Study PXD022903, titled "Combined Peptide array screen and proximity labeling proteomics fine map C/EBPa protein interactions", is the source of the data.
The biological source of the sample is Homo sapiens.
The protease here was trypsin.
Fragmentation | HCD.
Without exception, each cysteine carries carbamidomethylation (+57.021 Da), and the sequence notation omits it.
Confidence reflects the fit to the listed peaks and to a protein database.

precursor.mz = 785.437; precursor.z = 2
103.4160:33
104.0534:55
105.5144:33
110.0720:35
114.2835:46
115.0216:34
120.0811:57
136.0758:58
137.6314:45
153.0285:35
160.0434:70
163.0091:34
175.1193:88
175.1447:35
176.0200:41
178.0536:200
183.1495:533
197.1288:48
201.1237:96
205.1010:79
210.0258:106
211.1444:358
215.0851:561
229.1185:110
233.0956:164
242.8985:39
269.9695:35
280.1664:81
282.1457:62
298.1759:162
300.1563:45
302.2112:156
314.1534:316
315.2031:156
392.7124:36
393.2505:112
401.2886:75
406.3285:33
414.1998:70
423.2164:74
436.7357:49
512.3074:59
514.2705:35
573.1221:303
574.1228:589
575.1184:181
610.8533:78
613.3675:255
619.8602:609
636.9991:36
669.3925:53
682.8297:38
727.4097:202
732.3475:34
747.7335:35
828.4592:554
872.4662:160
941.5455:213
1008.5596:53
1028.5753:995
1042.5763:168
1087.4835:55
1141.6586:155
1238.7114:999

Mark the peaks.
y1 +R (175.1193), y3 +LL (401.2886), y5 +PD (613.3675), y6 +N (727.4097), y7 +T (828.4592), y8 +I (941.5455), y9 +S (1028.5753), y10 +I (1141.6586), y11 +P (1238.7114), y11^2 (619.8602), y12^2 +V (669.3925), b2 +MT (233.0956), y11-18^2 (610.8533), b2-18 (215.0851), b3-18 (314.1534), a2 (205.1010), int(PI-28) (183.1495), int(VP) (197.1288), int(TV) (201.1237), int(PI) (211.1444), int(DL) (229.1185), int(TVP-18) (280.1664), int(TVP) (298.1759), int(PISIT) (512.3074), immonium M (104.0534)

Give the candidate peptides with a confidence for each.
MTVPISITNPDLLR (confidence 99%)

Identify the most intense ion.
The identity of the m/z 1238.7114 peak is y11: the last 11 residues (PISITNPDLLR), charge 1+.